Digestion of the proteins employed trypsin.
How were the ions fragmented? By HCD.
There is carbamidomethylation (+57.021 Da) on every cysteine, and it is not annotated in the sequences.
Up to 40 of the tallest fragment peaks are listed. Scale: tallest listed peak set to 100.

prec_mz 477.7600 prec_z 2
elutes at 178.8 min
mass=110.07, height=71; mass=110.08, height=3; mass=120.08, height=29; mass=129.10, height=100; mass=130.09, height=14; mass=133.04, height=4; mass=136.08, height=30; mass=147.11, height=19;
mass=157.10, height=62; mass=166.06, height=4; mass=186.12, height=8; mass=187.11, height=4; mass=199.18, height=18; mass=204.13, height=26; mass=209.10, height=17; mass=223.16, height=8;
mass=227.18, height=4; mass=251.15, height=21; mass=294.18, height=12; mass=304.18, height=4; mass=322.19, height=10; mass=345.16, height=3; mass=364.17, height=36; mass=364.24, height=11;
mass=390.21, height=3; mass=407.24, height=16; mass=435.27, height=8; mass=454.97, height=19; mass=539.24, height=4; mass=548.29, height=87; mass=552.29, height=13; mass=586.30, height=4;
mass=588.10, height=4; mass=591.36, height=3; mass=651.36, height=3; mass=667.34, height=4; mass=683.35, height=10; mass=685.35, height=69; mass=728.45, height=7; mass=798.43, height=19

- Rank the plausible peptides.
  {"(+43.01)-ILHALCGK": 0.90}

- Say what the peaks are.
  110.07 immonium H, 129.10 a1, 130.09 y1-NH3, 133.04 immonium C(cam), 147.11 y1, 157.10 b1, 186.12 y2-H2O, 187.11 y2-NH3, 204.13 y2, 209.10 int HA, 223.16 int LH-CO, 251.15 int LH, 322.19 int LHA, 345.16 int ALC, 364.17 y3, 407.24 b3, 435.27 int LHAL, 548.29 y5, 591.36 b5, 685.35 y6, 798.43 y7

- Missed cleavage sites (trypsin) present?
  No missed cleavages.

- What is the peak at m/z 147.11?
  m/z 147.11 = y1; the last residue (K), charge 1+.

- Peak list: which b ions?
  b1, b3 and b5.

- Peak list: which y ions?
  y1, y2, y3, y5, y6 and y7.